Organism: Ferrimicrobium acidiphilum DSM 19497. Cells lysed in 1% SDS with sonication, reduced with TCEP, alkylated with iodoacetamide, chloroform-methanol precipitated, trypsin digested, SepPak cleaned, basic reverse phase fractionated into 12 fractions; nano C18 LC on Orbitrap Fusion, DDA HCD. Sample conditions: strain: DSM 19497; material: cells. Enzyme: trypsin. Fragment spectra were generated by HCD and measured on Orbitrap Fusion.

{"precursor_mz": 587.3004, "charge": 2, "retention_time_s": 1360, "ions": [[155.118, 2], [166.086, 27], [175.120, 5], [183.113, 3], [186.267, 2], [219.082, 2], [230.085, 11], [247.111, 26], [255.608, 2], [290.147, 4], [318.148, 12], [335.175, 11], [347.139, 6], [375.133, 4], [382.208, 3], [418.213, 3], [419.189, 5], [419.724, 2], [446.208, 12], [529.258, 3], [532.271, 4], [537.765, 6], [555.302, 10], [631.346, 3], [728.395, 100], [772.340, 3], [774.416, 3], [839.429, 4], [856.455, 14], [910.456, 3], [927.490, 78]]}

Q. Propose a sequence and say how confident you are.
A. VM(ox)AQPVIEDR
Estimated confidence: near certain

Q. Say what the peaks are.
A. y1 175.120 | y2 290.147 | y3 419.189 | y4 532.271 | y5 631.346 | y6 728.395 | y7 856.455 | y8 927.490 | y9^2+ 537.765 | b2 247.111 | b3 318.148 | b4 446.208 | y7-NH3 839.429 | y7-H2O^2+ 419.724 | y8-NH3 910.456 | y9-NH3^2+ 529.258 | b2-CH4SO 183.113 | b4-CH4SO 382.208 | a4 418.213 | prec-CH4SO^2+ 555.302 | internal-M(ox)A 219.082 | internal-M(ox)AQ 347.139

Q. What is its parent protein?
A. Hydrolase (FEAC_13250, A0A0D8FVL9), residues 217 to 226.

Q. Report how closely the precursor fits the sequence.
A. Against the calculated m/z of 587.3003, the error is +0.2 ppm.

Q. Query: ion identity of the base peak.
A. At m/z 728.395: y6, corresponding to the last 6 residues (PVIEDR), charge 1+.

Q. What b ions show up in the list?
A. b2, b3 and b4.